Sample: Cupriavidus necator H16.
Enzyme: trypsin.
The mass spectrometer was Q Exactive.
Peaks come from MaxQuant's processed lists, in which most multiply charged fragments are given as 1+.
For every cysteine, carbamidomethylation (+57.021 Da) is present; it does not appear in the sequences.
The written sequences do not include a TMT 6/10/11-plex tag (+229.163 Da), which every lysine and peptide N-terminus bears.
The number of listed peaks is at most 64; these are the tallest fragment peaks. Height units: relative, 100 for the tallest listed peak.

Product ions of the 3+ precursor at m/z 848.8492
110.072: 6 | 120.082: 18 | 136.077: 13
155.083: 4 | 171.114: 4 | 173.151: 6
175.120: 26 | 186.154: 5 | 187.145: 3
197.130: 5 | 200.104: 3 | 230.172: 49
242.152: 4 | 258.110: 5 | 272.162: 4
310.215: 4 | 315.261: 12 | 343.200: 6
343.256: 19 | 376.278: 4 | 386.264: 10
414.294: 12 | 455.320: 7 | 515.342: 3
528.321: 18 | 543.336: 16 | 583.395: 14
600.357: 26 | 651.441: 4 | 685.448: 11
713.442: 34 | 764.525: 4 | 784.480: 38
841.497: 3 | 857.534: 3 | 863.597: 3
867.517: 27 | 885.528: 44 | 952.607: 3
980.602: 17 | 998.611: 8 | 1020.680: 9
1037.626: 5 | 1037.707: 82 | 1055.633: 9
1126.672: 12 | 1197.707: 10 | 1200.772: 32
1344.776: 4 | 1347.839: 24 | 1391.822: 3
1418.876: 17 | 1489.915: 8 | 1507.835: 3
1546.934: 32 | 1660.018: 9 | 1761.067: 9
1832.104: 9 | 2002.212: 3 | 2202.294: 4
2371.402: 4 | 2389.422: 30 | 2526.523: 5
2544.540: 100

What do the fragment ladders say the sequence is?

For precursor m/z 848.8492 and charge 3+: neutral mass 2543.526 Da.

Take water plus a proton (19.018) as the start and read the y series from the C-terminus:
y1 175.120: +156.102 = R
y(n) 583.395: +408.275 = a gap that this step does not resolve
y(n) 1037.707: +454.312 = a gap that may be K(+229.16) + P (this step gives no order)
y(n) 1200.772: +163.065 = Y
y(n) 1347.839: +147.067 = F
y(n) 1418.876: +71.037 = A
y(n) 1489.915: +71.039 = A
y(n) 1546.934: +57.019 = G
y(n) 1660.018: +113.084 = L/I
y(n) 1761.067: +101.049 = T
y(n) 1832.104: +71.037 = A
y(n) 2002.212: +170.108 = a gap that may be A + V, or G + L/I (this step gives no order)
y(n) 2202.294: +200.082 = a gap that may be A + E (this step gives no order)
How far from the last y ion to MH+? 342.24 = L/I with the terminal +229.16

b series | from N-terminus | start H+ (1.007):
b1 343.256: +342.249 = L/I with the terminal +229.16
b2 414.294: +71.038 = A
b3 543.336: +129.042 = E
b4 600.357: +57.021 = G
b5 713.442: +113.085 = L/I
b6 784.480: +71.038 = A
b7 885.528: +101.048 = T
b8 998.611: +113.083 = L/I
b9 1055.633: +57.022 = G
b10 1126.672: +71.039 = A
b11 1197.707: +71.035 = A
b12 1344.776: +147.069 = F
b13 1507.835: +163.059 = Y

These singly charged ions give only part of the sequence: LAEGLATLGAAFY[454.312 Da][408.275 Da]R. Any L could be I.

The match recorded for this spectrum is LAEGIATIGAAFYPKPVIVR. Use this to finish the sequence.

PK[TMT6plex] weighs 454.311, for the gap of 454.312.
PVIV weighs 408.274, for the gap of 408.275.
The peptide's calculated mass is 2543.525 Da.

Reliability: 99%
Explained peaks: F immonium = 120.082, Y immonium = 136.077, internal GI = 171.114, y1 = 175.120, internal PV = 197.130, internal GAA = 200.104, tag ion = 230.172, internal GIA = 242.152, internal AEG = 258.110, internal TIG = 272.162, internal PVI = 310.215, a1 = 315.261, internal GIAT = 343.200, b1 = 343.256, b2 = 414.294, internal PK = 455.320, a3 = 515.342, b3 = 543.336, y5 = 583.395, b4 = 600.357, internal PKPV = 651.441, a5 = 685.448, b5 = 713.442, internal PKPVI = 764.525, b6 = 784.480, a7 = 857.534, internal PKPVIV = 863.597, b7-18 = 867.517, b7 = 885.528, b8-18 = 980.602, b8 = 998.611, y7-17 = 1020.680, b9-18 = 1037.626, y7 = 1037.707, b9 = 1055.633, b10 = 1126.672, b11 = 1197.707, y8 = 1200.772, b12 = 1344.776, y9 = 1347.839, y10 = 1418.876, y11 = 1489.915, b13 = 1507.835, y12 = 1546.934, y13 = 1660.018, y14 = 1761.067, y15 = 1832.104, y17 = 2002.212, y19 = 2202.294, parent = 2544.540